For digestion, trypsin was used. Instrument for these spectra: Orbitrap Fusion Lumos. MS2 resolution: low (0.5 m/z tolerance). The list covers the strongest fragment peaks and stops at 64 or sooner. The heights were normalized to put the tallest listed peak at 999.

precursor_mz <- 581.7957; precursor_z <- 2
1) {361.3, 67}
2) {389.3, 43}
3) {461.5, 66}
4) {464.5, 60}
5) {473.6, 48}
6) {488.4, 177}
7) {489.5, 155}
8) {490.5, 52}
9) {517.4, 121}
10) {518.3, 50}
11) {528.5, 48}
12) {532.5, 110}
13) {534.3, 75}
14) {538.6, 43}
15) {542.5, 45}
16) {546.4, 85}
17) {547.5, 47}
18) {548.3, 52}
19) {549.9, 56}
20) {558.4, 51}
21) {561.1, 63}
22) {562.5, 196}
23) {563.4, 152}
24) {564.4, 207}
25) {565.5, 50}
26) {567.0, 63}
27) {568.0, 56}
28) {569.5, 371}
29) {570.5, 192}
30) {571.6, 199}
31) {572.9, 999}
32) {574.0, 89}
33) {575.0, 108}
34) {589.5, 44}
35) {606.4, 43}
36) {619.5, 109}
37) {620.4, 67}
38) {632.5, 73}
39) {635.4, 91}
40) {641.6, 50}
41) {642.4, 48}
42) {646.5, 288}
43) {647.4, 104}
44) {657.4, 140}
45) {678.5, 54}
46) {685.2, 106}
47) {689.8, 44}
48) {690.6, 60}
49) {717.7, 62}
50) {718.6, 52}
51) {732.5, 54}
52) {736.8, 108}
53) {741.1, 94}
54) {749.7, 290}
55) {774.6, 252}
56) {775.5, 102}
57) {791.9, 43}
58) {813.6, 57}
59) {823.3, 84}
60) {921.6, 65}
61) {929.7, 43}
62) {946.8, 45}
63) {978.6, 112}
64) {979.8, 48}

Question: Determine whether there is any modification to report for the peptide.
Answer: None.

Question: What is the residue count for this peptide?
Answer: A total of 12 residues.

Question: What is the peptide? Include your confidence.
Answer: IAGFGAGTPTDR
Certainty: 99%
Runners-up: nothing close

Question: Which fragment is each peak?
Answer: [(488.4, "y4"), (589.5, "y5 +T"), (646.5, "y6 +G"), (774.6, "y8 +GA"), (921.6, "y9 +F"), (978.6, "y10 +G"), (389.3, "b4"), (517.4, "b6 +GA"), (657.4, "b8-H2O"), (361.3, "a4"), (546.4, "a7"), (572.9, "prec-H2O++"), (518.3, "b6 13C"), (647.4, "y6 13C"), (775.5, "y8 13C"), (979.8, "y10 13C")]

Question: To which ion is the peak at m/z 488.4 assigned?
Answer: Peak at m/z 488.4, assigned y4: the last 4 residues (PTDR), charge 1+.

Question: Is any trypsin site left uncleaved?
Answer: Zero.